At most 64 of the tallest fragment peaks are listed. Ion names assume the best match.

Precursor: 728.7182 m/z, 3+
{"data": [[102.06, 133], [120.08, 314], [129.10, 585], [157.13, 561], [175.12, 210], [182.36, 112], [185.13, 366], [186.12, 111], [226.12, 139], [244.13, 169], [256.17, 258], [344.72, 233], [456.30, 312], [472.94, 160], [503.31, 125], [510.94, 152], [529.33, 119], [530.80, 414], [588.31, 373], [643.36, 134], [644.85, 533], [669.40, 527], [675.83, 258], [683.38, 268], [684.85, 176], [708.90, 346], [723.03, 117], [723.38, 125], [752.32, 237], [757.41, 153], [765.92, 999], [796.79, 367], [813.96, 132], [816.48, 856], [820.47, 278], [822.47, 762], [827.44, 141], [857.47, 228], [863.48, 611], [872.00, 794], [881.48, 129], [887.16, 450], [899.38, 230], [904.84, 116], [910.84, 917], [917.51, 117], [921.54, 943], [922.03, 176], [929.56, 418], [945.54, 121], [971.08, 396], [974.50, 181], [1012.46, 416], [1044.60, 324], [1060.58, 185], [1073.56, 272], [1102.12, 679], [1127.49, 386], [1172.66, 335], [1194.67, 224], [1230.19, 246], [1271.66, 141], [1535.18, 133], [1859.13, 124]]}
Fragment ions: {"175.12": "y1 +R", "456.30": "y4 +ALP", "669.40": "y6 +NV", "816.48": "y7 +F", "929.56": "y8 +L", "529.33": "y9^2+ +K", "899.38": "b7", "1012.46": "b8 +I", "1127.49": "b9 +D", "675.83": "b11-H2O^2+", "503.31": "int(KLFN)", "102.06": "Imm-E", "120.08": "Imm-F"}
Leading candidate: GDRMYEFIDKLFNVALPR 99%
Molecular formula: C100H154N26O27S
Monoisotopic mass: 2183.1197 Da
Protein match: Large ribosomal subunit protein uL5 (rplE, A0A1M6G908)
Position in protein: 93-110
Precursor neutral mass: 2183.133 Da
Stretches of unproven order: G1-F7, N13-V14, A15-P17

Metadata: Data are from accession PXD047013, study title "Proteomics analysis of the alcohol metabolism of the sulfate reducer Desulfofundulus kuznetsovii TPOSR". Derived from Desulfofundulus sp. TPOSR. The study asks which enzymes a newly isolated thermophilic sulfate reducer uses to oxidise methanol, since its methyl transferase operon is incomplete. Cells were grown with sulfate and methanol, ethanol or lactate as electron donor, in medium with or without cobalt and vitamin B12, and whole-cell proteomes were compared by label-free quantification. Experimental condition: strain: TPOSR (DSM 110707); genome: GCF_011393055.1; material: cells; treatment: lactate (20 mM) as electron donor; time: mid-exponential phase. Digestion enzyme: trypsin. Mass spectrometer: Orbitrap Exploris 480. Fragmentation method: HCD.